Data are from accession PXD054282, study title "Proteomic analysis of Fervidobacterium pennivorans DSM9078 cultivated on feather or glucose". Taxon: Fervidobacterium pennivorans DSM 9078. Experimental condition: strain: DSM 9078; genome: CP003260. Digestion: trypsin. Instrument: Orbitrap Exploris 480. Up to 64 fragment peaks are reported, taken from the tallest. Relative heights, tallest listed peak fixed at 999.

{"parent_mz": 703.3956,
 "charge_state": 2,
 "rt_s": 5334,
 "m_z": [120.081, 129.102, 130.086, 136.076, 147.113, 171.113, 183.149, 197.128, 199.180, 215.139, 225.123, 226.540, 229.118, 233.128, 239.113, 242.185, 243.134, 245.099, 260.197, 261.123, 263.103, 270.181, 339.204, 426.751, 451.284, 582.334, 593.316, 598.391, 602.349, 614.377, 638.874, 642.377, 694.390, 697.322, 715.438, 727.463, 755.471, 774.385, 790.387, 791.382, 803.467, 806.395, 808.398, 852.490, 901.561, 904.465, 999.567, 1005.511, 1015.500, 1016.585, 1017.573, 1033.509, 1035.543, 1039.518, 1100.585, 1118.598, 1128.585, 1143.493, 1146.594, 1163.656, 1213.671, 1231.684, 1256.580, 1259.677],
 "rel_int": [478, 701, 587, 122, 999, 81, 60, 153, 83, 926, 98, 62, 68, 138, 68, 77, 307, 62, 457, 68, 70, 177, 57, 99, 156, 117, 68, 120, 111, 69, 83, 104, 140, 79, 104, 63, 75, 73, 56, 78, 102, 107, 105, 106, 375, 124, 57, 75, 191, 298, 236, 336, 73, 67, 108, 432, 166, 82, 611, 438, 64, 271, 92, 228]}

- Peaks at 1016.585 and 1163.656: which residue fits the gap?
  They sit 147.071 apart, and that matches phenylalanine (F) (residue mass 147.068).

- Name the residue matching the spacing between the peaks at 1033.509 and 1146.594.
  Gap of 113.085 observed, consistent with residue mass 113.084 for leucine or isoleucine (L/I).

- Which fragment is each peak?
    147.113 y1
  260.197 y2
  598.391 y6
  901.561 y8
  451.284 y8++
  1016.585 y9
  1163.656 y10
  582.334 y10++
  638.874 y11++
  243.134 b2
  808.398 b6
  1033.509 b9
  1146.594 b10
  1259.677 b11
  129.102 y1-H2O
  130.086 y1-NH3
  242.185 y2-H2O
  999.567 y9-NH3
  225.123 b2-H2O
  790.387 b6-H2O
  1015.500 b9-H2O
  1128.585 b10-H2O
  215.139 a2
  1005.511 a9
  1118.598 a10
  1231.684 a11
  694.390 p-H2O++
  263.103 int FD
  339.204 int PGAI
  120.081 immonium F

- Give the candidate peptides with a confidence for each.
    ELFDFRPGAIIK [0.99]